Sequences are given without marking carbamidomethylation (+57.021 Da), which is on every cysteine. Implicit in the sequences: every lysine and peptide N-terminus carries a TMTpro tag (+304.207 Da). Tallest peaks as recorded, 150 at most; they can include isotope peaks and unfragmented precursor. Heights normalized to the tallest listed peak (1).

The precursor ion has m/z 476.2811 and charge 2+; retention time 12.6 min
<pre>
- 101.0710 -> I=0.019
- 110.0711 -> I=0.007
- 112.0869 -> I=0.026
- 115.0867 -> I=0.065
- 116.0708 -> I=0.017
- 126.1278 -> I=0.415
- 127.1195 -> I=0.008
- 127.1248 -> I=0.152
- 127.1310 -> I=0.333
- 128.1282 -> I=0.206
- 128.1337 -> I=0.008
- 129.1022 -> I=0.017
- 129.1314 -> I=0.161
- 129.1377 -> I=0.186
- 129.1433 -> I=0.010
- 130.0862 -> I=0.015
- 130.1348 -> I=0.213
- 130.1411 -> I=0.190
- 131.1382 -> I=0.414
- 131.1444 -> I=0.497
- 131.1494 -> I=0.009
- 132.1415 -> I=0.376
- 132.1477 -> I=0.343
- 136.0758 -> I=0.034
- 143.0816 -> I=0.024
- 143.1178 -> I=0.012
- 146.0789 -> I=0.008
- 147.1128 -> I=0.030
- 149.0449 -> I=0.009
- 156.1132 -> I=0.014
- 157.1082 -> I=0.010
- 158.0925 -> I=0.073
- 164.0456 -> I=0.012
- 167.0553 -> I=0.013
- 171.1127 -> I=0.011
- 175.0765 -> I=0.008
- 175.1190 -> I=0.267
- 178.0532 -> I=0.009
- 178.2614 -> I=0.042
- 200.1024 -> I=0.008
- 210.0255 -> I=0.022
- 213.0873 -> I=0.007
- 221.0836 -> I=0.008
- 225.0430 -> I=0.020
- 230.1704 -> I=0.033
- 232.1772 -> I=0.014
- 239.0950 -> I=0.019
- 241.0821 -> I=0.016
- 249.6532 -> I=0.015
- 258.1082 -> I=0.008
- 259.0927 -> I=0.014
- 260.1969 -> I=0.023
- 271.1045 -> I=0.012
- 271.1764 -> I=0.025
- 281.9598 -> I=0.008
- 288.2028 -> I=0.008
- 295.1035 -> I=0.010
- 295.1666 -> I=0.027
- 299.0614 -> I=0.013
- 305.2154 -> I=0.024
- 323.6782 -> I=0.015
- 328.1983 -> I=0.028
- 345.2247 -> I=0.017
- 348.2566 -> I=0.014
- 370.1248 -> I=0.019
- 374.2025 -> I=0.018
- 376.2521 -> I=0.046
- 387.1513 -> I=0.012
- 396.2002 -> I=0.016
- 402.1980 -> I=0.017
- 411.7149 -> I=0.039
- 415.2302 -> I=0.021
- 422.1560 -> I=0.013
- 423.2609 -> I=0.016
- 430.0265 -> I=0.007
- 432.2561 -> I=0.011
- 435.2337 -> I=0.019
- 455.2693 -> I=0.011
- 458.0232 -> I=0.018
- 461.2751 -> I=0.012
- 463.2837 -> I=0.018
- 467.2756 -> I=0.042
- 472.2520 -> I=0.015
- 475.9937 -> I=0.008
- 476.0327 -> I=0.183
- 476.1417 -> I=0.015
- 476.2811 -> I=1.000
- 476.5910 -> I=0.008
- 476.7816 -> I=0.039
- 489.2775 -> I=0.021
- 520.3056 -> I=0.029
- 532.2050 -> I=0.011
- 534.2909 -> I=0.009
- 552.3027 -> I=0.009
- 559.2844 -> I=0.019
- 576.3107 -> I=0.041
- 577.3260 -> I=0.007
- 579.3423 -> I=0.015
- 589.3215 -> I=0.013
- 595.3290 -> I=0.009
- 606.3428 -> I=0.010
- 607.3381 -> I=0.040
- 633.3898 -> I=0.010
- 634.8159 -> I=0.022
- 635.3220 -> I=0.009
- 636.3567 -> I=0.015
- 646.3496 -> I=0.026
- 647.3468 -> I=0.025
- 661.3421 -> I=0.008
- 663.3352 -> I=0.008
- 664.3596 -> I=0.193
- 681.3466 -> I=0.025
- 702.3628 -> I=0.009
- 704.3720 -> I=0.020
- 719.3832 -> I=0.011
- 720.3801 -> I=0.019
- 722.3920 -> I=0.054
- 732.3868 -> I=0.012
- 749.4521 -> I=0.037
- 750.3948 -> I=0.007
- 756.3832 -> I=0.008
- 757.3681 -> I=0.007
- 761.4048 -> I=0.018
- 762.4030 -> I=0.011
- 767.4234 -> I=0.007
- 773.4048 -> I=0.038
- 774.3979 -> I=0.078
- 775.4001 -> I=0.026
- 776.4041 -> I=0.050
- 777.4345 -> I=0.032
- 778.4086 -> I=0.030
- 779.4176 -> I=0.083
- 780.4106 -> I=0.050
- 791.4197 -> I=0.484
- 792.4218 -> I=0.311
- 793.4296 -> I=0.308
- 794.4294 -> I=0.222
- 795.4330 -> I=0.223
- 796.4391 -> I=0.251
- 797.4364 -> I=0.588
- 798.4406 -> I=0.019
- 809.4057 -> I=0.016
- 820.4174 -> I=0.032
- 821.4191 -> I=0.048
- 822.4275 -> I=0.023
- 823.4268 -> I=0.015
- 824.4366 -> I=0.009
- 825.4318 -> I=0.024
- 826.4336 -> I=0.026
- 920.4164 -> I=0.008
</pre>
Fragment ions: [(175.12, "y1 +R"), (288.20, "y2 +L"), (345.22, "y3 +G"), (432.26, "y4 +S"), (489.28, "y5 +G"), (576.31, "y6 +S"), (376.25, "b1 +A"), (463.28, "b2 +S"), (520.31, "b3 +G"), (607.34, "b4 +S"), (664.36, "b5 +G"), (157.11, "y1-H2O"), (158.09, "y1-NH3"), (271.18, "y2-NH3"), (328.20, "y3-NH3"), (415.23, "y4-NH3"), (472.25, "y5-NH3"), (559.28, "y6-NH3"), (589.32, "b4-H2O"), (646.35, "b5-H2O"), (348.26, "a1"), (579.34, "a4"), (467.28, "precursor-H2O++"), (476.28, "precursor++"), (112.09, "immonium R-NH3"), (305.22, "cleaved tag"), (126.13, "reporter"), (127.12, "reporter"), (127.12, "reporter"), (127.13, "reporter"), (128.13, "reporter"), (128.13, "reporter"), (129.13, "reporter"), (129.14, "reporter"), (129.14, "reporter"), (130.13, "reporter"), (130.14, "reporter"), (131.14, "reporter"), (131.14, "reporter"), (131.15, "reporter"), (132.14, "reporter"), (132.15, "reporter"), (476.78, "precursor++ M+1")]
Candidate sequences: {"ASGSGLR": 0.99}
Chemical formula: C33[13C]7H71N11[15N]2O13; Calculated monoisotopic mass: 950.5470 Da; Mass error: +0.7 ppm; Backbone bonds with an ion: 6 of 6; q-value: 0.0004; Order taken from the database: none

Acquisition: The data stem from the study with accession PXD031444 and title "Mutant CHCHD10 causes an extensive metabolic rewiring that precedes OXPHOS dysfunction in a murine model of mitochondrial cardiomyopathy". The analysed material came from Mus musculus. Experimental condition: material: heart. Digestion protease: trypsin. Instrument used: Orbitrap Fusion Lumos. Fragmentation used: HCD.